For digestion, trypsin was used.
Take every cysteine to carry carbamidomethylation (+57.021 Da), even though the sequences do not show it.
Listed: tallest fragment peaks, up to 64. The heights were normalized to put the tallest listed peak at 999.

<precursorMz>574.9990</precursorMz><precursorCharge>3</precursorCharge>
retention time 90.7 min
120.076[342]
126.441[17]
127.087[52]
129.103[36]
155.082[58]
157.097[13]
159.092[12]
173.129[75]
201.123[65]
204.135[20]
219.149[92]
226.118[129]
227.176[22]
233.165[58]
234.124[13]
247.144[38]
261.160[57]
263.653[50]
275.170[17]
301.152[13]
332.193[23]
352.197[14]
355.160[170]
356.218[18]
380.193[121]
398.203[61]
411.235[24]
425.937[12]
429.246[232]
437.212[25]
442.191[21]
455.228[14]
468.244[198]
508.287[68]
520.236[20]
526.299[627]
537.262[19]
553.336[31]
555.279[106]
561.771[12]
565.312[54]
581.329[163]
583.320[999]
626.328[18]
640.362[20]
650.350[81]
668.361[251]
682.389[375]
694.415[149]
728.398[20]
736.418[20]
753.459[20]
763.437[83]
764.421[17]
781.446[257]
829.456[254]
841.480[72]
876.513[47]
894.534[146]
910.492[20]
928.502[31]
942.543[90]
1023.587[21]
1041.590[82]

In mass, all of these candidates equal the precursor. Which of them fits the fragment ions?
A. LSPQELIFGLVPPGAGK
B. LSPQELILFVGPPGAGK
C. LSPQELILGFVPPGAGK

Which one? B, LSPQELILFVGPPGAGK.

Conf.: very strong, 99%
Annotated peaks: {"127.087": "internal-GP-CO", "129.103": "y1-H2O+", "155.082": "internal-GP", "157.097": "internal-VG", "173.129": "a2+", "201.123": "b2+", "204.135": "y2+", "219.149": "internal-FV-CO", "226.118": "internal-PQ", "227.176": "internal-LI", "233.165": "internal-LF-CO", "247.144": "internal-FV", "261.160": "internal-LF", "263.653": "y6++", "275.170": "y3+", "332.193": "y4+", "355.160": "internal-PQE", "356.218": "internal-ELI", "380.193": "internal-PPGAG", "429.246": "y5+", "442.191": "internal-SPQE", "468.244": "internal-PQEL", "526.299": "y6+", "537.262": "b5-H2O+", "555.279": "b5+", "581.329": "internal-PQELI", "583.320": "y7+", "650.350": "b6-H2O+", "668.361": "b6+", "682.389": "y8+", "694.415": "internal-PQELIL", "763.437": "b7-H2O+", "764.421": "b7-NH3+", "781.446": "b7+", "829.456": "y9+", "876.513": "b8-H2O+", "894.534": "b8+", "942.543": "y10+", "1023.587": "b9-H2O+", "1041.590": "b9+"}